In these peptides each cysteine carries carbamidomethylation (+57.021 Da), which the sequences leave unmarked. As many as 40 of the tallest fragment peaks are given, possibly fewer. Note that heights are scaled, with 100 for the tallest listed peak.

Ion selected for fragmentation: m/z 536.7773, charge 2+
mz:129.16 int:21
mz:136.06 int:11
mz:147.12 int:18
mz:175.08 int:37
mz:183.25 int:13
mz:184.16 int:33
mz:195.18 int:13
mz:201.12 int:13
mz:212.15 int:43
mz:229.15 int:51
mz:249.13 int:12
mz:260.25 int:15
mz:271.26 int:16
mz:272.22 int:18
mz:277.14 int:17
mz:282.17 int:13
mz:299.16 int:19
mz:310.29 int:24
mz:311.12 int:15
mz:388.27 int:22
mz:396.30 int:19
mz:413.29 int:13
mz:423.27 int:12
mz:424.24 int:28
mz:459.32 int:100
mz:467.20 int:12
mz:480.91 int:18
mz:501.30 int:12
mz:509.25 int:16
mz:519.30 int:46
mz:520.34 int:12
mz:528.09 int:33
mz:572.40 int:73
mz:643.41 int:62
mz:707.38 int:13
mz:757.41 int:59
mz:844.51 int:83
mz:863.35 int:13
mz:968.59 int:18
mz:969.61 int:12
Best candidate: NNSNALANVR
Reliability: 99%
Mods: none; Monoisotopic mass: 1071.5421 Da; Matched intensity: 58%; Bond coverage: 7 of 9; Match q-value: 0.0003; Observed mass: 1071.540 Da; Residues whose order the peaks leave open: N8-V9
Ions assigned:
mz:129.16 int:21 ?
mz:136.06 int:11 ?
mz:147.12 int:18 ?
mz:175.08 int:37 y1
mz:183.25 int:13 ?
mz:184.16 int:33 ?
mz:195.18 int:13 ?
mz:201.12 int:13 a2
mz:212.15 int:43 b2-NH3
mz:229.15 int:51 b2
mz:249.13 int:12 ?
mz:260.25 int:15 ?
mz:271.26 int:16 ?
mz:272.22 int:18 ?
mz:277.14 int:17 ?
mz:282.17 int:13 ?
mz:299.16 int:19 b3-NH3
mz:310.29 int:24 ?
mz:311.12 int:15 ?
mz:388.27 int:22 y3
mz:396.30 int:19 ?
mz:413.29 int:13 b4-NH3
mz:423.27 int:12 ?
mz:424.24 int:28 ?
mz:459.32 int:100 y4
mz:467.20 int:12 ?
mz:480.91 int:18 ?
mz:501.30 int:12 b5
mz:509.25 int:16 ?
mz:519.30 int:46 ?
mz:520.34 int:12 ?
mz:528.09 int:33 precursor-H2O²⁺
mz:572.40 int:73 y5
mz:643.41 int:62 y6
mz:707.38 int:13 ?
mz:757.41 int:59 y7
mz:844.51 int:83 y8
mz:863.35 int:13 ?
mz:968.59 int:18 ?
mz:969.61 int:12 ?

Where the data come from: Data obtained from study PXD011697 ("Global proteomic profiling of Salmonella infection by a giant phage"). Experimental condition: organism: Salmonella enterica serovar Typhimurium; material: cells; medium: M9CA medium with glucose. Proteolysis: trypsin. MS instrument: Orbitrap Fusion Lumos. Fragment tolerance: 0.5 m/z.